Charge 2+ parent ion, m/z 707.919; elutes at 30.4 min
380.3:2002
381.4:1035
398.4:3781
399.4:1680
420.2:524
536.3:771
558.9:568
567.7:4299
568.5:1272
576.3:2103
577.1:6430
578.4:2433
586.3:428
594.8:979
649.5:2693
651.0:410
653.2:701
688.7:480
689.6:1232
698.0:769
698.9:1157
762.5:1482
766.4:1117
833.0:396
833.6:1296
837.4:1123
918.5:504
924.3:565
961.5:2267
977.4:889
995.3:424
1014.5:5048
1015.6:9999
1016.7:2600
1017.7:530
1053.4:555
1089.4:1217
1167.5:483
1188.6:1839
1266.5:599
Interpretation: LIVQQAIASASVSK
Confidence: 99%
Modified residues: none | Formula: C62H111N17O20 | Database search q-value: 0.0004 | From protein: Copper amine oxidase-like N-terminal domain-containing protein (CLNEO_20600, A0A136WDV8) | Position in protein: 306-319
Ions assigned:
380.3:2002 = ?
381.4:1035 = ?
398.4:3781 = ?
399.4:1680 = ?
420.2:524 = y4+
536.3:771 = y11-H2O++
558.9:568 = ?
567.7:4299 = ?
568.5:1272 = ?
576.3:2103 = ?
577.1:6430 = ?
578.4:2433 = y6+
586.3:428 = ?
594.8:979 = y12++
649.5:2693 = y7+
651.0:410 = ?
653.2:701 = b6+
688.7:480 = ?
689.6:1232 = ?
698.0:769 = ?
698.9:1157 = p-H2O++
762.5:1482 = y8+
766.4:1117 = b7+
833.0:396 = ?
833.6:1296 = y9+
837.4:1123 = b8+
918.5:504 = ?
924.3:565 = b9+
961.5:2267 = y10+
977.4:889 = b10-H2O+
995.3:424 = ?
1014.5:5048 = ?
1015.6:9999 = ?
1016.7:2600 = ?
1017.7:530 = ?
1053.4:555 = ?
1089.4:1217 = y11+
1167.5:483 = ?
1188.6:1839 = y12+
1266.5:599 = ?

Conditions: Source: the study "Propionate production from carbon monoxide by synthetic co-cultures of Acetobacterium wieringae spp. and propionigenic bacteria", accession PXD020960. The study covers Acetobacterium wieringae and Anaerotignum neopropionicum DSM 3847. Sample conditions: strain: Acetobacterium wieringae strain JM + Anaerotignum neopropionicum DSM 3847; material: cell pellet; treatment: carbon monoxide with 20 mM acetate; medium: basal medium with 1 mM formate, 0.1 g/L yeast extract, 20 mM acetate, CO/N2/CO2 (50:30:20) headspace; time: day 15; extract: SDS lysate, in-gel trypsin digest; fraction: gel slice 2. Enzyme: trypsin. Precursors were fragmented using CID; instrument: LTQ Orbitrap. The fragment scans are low resolution (about ±0.5 m/z).